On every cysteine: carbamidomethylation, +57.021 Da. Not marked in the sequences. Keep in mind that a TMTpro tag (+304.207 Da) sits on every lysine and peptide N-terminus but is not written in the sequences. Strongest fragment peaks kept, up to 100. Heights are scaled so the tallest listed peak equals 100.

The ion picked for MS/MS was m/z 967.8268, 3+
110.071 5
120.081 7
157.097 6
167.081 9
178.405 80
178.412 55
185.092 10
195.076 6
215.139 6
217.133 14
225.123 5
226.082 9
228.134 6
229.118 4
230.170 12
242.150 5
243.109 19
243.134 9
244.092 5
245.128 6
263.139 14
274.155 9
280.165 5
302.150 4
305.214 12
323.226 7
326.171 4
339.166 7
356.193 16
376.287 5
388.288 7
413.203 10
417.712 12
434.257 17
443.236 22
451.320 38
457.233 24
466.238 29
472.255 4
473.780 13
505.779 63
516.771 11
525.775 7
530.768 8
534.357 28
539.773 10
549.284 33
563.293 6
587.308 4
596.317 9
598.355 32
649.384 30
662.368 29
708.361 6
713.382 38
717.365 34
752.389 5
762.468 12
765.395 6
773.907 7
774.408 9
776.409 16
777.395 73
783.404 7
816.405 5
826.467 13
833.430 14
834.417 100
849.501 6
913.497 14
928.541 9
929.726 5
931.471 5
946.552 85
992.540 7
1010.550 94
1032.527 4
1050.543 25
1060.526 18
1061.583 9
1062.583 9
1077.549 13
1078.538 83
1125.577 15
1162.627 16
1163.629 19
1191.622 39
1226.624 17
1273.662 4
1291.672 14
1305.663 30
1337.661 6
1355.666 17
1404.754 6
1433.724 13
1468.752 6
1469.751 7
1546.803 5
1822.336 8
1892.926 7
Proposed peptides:
- EDLN(+0.98)GPFLNQLETDPSLDM(+15.99)K | 98%
Mods: deamidation on N4 and oxidation on M19
Formula: C114[13C]14H203N25[15N]4O44S
Monoisotopic mass: 2900.4611 Da
Intensity explained: 71%
Bond coverage: 19 of 19
Protein match: Serine/arginine repetitive matrix protein 2 (SRRM2, Q9UQ35)
Observed mass: 2900.459 Da
Ions assigned: b5 (834.42); y6 (1010.55); y6-CH4SO (946.55); b7 (1078.54); b4 (777.40); y6^2 (505.78); b8 (1191.62); y3 (713.38); y1 (451.32); b2 (549.28); y2 (598.36); b9 (1305.66); y3-CH4SO (649.38); b3 (662.37); y2-CH4SO (534.36); a7 (1050.54); a8 (1163.63); internal-NQ (243.11); b7-H2O (1060.53); y8 (1226.62); b1 (434.26); y9 (1355.67); y8-CH4SO (1162.63); internal-LNQ (356.19); y7 (1125.58); y9-CH4SO (1291.67); y5 (913.50); internal-PF-CO (217.13); b10 (1433.72); y4 (826.47); y6-CH4SO^2 (473.78); whole tag (305.21); y4-CH4SO (762.47); internal-DPSL (413.20); internal-PS (185.09); y7-CH4SO 13C (1062.58); internal-LE (243.13); internal-PS-H2O (167.08); y7-CH4SO (1061.58); y10 13C (1469.75); imm F (120.08); y6-H2O (992.54); internal-LN (228.13); y9-H2O (1337.66); y5-CH4SO (849.50); y10-CH4SO (1404.75); y10 (1468.75); y7^2 (563.29); internal-PS-CO (157.10); internal-LE-CO (215.14); internal-PF (245.13); b11 (1546.80); internal-QL (242.15); b5-H2O (816.41); internal-LE-H2O (225.12); b6 (931.47); internal-GPF (302.15); internal-PFLN (472.26); internal-DL (229.12)

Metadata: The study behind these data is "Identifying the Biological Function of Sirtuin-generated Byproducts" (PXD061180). In terms of species, the sample is from Homo sapiens. Sample details: strain: HCT116; material: cell lysate; extract: soluble fraction after 48-58 °C heat gradient; multiplexed treatments: water control, O-acetyl-ADP-ribose, ADP-ribose, nicotinamide, NAD, AMP (1 mM each). The peptides result from digestion with trypsin. The mass spectrometer used was Orbitrap Fusion Lumos, with HCD as the fragmentation method.